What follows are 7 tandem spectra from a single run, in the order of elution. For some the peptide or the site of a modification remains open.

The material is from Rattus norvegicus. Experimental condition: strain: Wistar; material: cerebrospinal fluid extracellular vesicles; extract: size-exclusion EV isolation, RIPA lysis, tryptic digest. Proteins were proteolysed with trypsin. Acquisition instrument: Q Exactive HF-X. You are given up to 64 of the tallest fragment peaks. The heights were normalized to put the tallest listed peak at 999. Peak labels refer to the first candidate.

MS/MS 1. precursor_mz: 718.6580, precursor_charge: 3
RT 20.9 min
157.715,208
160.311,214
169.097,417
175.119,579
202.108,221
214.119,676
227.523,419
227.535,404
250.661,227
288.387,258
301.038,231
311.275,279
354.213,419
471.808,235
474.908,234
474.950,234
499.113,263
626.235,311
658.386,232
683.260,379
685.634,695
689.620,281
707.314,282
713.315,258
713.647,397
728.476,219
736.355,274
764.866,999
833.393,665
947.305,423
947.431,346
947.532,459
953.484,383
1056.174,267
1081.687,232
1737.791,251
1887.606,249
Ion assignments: 175.119 (y1); 214.119 (b2); 354.213 (y3-NH3); 626.235 (b5); 683.260 (b6); 685.634 (y18+++); 736.355 (y13++); 764.866 (y14++); 833.393 (y15++)
Assignment: VNC[Carbamidomethyl]DHGPRPSC[Carbamidomethyl]SNSQSPVR (high, 90%)
Monoisotopic mass: 2152.9491 Da; Bond coverage: 6 of 18; Organism: Rattus norvegicus

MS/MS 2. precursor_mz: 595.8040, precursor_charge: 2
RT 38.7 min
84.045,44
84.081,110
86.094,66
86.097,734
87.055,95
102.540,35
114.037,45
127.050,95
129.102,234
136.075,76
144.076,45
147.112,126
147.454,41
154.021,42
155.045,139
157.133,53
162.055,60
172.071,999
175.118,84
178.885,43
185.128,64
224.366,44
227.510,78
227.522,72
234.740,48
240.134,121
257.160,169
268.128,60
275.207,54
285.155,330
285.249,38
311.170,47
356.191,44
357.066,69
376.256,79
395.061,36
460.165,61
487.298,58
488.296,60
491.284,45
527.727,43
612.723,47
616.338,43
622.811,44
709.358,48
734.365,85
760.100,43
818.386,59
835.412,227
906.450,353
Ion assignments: 84.045 (imm(E-H2O)); 84.081 (imm(K-NH3)); 86.097 (imm(L/I)); 87.055 (imm(N)); 129.102 (y1-H2O); 144.076 (a2); 147.112 (y1); 155.045 (b2-NH3); 157.133 (IA-CO internal); 172.071 (b2); 185.128 (IA internal); 257.160 (a3); 268.128 (b3-NH3); 275.207 (y2); 285.155 (b3); 356.191 (b4); 376.256 (y3); 460.165 (TNED internal); 491.284 (y4); 734.365 (y6); 818.386 (y7-NH3); 835.412 (y7); 906.450 (y8)
Assignment: GNIATNEDTKK (very high, 99%)
Monoisotopic mass: 1189.5939 Da; Bond coverage: 8 of 10; Organism: Rattus norvegicus; Specificity: one end was not made by the enzyme

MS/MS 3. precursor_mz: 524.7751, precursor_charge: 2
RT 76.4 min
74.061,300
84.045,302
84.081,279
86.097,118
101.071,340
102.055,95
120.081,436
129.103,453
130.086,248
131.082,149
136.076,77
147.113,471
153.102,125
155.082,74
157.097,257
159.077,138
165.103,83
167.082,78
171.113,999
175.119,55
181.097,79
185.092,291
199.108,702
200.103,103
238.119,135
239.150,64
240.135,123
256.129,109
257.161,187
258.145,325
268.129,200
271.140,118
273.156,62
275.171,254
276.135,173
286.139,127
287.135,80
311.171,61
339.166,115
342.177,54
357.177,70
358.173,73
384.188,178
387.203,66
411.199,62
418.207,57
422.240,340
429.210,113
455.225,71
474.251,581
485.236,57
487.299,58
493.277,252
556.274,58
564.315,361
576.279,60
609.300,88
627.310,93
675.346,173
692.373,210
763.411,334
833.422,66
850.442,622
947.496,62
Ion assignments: 74.061 (a1); 84.045 (imm(Q-NH3)); 84.081 (imm(K-NH3)); 101.071 (imm(Q)); 120.081 (imm(F)); 129.103 (y1-H2O); 130.086 (y1-NH3); 131.082 (SA-CO internal); 147.113 (y1); 157.097 (PS-CO internal); 159.077 (SA internal); 167.082 (PS-H2O internal); 171.113 (a2); 181.097 (b2-H2O); 185.092 (PS internal); 199.108 (b2); 200.103 (AQ internal); 238.119 (PSA-H2O internal); 256.129 (PSA internal); 257.161 (y2-H2O); 258.145 (a3); 268.129 (b3-H2O); 271.140 (AQA internal); 275.171 (y2); 276.135 (FQ internal); 286.139 (b3); 287.135 (SAQ internal); 339.166 (b4-H2O); 342.177 (AQAA internal); 357.177 (b4); 358.173 (SAQA internal); 384.188 (PSAQ internal); 418.207 (QAAF internal); 422.240 (y3); 455.225 (PSAQA internal); 474.251 (y9++); 485.236 (b5); 493.277 (y4); 556.274 (b6); 564.315 (y5); 609.300 (b7-H2O); 627.310 (b7); 675.346 (y6-NH3); 692.373 (y6); 763.411 (y7); 833.422 (y8-NH3); 850.442 (y8); 947.496 (y9)
Assignment: TPSAQAAFQK (very high, 99%)
Monoisotopic mass: 1047.5349 Da; Bond coverage: 9 of 9; Specificity: one end was not made by the enzyme

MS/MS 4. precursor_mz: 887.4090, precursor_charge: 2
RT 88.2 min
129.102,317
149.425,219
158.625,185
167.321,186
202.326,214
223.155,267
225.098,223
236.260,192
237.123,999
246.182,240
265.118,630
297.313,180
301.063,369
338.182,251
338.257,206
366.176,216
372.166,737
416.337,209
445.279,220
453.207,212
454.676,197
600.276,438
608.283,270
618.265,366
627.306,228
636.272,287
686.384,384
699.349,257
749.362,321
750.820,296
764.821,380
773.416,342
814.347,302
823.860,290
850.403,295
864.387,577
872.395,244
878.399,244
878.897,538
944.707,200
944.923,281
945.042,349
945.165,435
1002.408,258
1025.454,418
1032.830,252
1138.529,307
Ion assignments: 129.102 (y1-H2O); 237.123 (a2); 246.182 (y2); 265.118 (b2); 338.182 (SHI internal); 372.166 (FSH internal); 445.279 (y4); 608.283 (a5); 618.265 (b5-H2O); 636.272 (b5); 686.384 (y7); 749.362 (b6); 764.821 (b14++); 773.416 (y8); 814.347 (b15++); 878.399 (precursor-H2O++); 878.897 (precursor-NH3++); 1025.454 (y10); 1138.529 (y11)
Assignment: TYFSHIDVSPGSAQVK and a calcium ion in place of two protons (+37.947 Da), position not fixed by the fragments (high, 90%)

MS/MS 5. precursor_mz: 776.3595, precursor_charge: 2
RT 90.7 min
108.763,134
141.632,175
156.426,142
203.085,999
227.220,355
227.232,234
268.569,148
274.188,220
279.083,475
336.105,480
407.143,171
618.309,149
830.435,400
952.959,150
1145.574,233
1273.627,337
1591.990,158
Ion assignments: 274.188 (y2); 279.083 (b2); 336.105 (b3); 407.143 (b4); 830.435 (y7); 1145.574 (y10); 1273.627 (y12)
Assignment: M[Oxidation]MGASEVAQEVEVR (low, 60%); or MM[Oxidation]GASEVAQEVEVR (very low, 25%)

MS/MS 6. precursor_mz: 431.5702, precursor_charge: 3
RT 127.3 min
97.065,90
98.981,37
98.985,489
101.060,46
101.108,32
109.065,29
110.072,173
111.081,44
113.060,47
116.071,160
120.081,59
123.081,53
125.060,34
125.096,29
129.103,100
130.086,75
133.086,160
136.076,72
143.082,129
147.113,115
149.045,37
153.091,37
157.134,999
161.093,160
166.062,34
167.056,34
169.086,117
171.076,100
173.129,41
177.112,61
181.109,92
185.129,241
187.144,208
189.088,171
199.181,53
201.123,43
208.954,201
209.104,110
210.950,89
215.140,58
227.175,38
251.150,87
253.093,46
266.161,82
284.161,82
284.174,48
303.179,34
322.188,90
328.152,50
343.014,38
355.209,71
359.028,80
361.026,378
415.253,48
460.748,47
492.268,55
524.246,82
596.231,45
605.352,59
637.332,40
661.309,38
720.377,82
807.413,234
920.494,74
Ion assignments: 101.108 (imm(K)); 110.072 (imm(H)); 129.103 (y1-H2O); 130.086 (y1-NH3); 147.113 (y1); 157.134 (a2); 185.129 (b2); 266.161 (y2-H2O); 284.174 (y2); 303.179 (y5++); 322.188 (LHA internal); 355.209 (y3); 415.253 (LSTL internal); 460.748 (y8++); 492.268 (y4); 605.352 (y5); 720.377 (y6); 807.413 (y7); 920.494 (y8)
Assignment: ALSTLSDLHAHK (very high, 99%)
Monoisotopic mass: 1291.6884 Da; Bond coverage: 9 of 11; Specificity: one end was not made by the enzyme

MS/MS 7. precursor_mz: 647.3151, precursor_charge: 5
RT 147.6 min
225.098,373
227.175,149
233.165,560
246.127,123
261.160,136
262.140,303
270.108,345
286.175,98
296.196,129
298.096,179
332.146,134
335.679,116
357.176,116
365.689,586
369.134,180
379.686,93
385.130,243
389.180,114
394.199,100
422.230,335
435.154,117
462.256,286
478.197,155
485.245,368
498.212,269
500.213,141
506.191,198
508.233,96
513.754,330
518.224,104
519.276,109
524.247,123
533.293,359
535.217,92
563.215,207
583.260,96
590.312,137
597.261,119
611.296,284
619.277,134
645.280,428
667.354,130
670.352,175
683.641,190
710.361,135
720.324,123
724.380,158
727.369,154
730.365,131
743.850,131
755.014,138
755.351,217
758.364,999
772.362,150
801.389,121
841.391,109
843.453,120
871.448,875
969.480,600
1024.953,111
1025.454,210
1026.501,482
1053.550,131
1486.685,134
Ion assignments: 225.098 (SH internal); 227.175 (LL internal); 233.165 (a2); 261.160 (b2); 262.140 (y2); 270.108 (PGD internal); 286.175 (TLA internal); 298.096 (HC[Carbamidomethyl] internal); 332.146 (HH[Carbamidomethyl] internal); 335.679 (y6++); 369.134 (AC[Carbamidomethyl]H internal); 379.686 (b6++); 385.130 (SHC[Carbamidomethyl] internal); 462.256 (y4); 485.245 (b4); 498.212 (LSHC[Carbamidomethyl] internal); 508.233 (PAMHA internal); 518.224 (PGDFT internal); 533.293 (y5); 563.215 (AC[Carbamidomethyl]HH[Carbamidomethyl] internal); 645.280 (b5); 670.352 (y6); 683.641 (y18+++); 730.365 (a6); 743.850 (y14++); 755.014 (y20+++); 755.351 (y20+++ iso1); 758.364 (b6); 801.389 (y7); 843.453 (a7); 871.448 (b7); 969.480 (y9); 1024.953 (y18++); 1025.454 (y18++ iso1); 1053.550 (b9-H2O); 1486.685 (y14)
Assignment: FLSHC[Carbamidomethyl]LLVTLAC[Carbamidomethyl]HH[Carbamidomethyl]PGDFTPAMHASLDK (very low, 25%); or FLSHC[Carbamidomethyl]LLVTLAC[Carbamidomethyl]H[Carbamidomethyl]HPGDFTPAMHASLDK (very low, 25%); or FLSHC[Carbamidomethyl]LLVTLAC[Carbamidomethyl]HHPGD[Carbamidomethyl]FTPAMHASLDK (very low, 5%); or FLSHC[Carbamidomethyl]LLVTLAC[Carbamidomethyl]HHPGDFTPAM[Carbamidomethyl]HASLDK (very low, 5%)